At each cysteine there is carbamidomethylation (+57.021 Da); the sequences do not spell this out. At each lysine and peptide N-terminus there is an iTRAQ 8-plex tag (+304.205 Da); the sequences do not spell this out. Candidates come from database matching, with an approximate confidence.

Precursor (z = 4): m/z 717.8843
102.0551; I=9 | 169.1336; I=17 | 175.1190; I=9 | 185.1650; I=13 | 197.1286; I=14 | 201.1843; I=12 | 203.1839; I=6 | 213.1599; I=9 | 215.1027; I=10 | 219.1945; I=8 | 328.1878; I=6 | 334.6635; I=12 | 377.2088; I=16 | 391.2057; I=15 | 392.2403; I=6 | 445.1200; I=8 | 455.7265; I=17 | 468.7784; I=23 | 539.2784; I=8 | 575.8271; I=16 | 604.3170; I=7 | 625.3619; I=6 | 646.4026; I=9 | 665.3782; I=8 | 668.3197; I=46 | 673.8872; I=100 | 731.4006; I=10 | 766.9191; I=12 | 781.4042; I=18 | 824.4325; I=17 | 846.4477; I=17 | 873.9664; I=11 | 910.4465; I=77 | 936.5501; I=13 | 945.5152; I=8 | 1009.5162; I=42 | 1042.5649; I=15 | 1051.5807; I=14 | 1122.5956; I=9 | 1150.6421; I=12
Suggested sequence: SM[+15.9949]EIEVLVDADPVVDNSQKR (99%)
Mods: oxidation on M2; Monoisotopic mass: 2867.5160 Da; Mass error: -2.8 ppm; Matched intensity: 83%; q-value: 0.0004; Source protein: Cytosolic acyl coenzyme A thioester hydrolase (Acot7, Q64559); Residues: 304-323; Measured neutral mass: 2867.508 Da; Order not fixed by the main ion series: N16-K19
Assignments:
immonium E	102.0551
PV-CO internal	169.1336
y1	175.1190
VL-CO internal	185.1650
PV internal	197.1286
VL internal	213.1599
VD internal	215.1027
LVD internal	328.1878
b1	392.2403
y5^2+	468.7784
b2	539.2784
y7^2+	575.8271
b3-CH4SO	604.3170
y8^2+	625.3619
y9-NH3^2+	665.3782
b3	668.3197
y9^2+	673.8872
y10^2+	731.4006
y11^2+	766.9191
b4	781.4042
y12^2+	824.4325
b5-CH4SO	846.4477
y13^2+	873.9664
b5	910.4465
y5	936.5501
b6-CH4SO	945.5152
b6	1009.5162
y6	1051.5807
b7	1122.5956
y7	1150.6421

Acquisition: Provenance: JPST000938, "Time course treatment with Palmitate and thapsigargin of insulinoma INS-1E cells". The sample originates from Rattus rattus. The sample: material: INS-1E insulinoma cells; strain: INS-1E. The enzyme used for digestion was trypsin. Spectra were recorded on LTQ Orbitrap Velos using HCD fragmentation.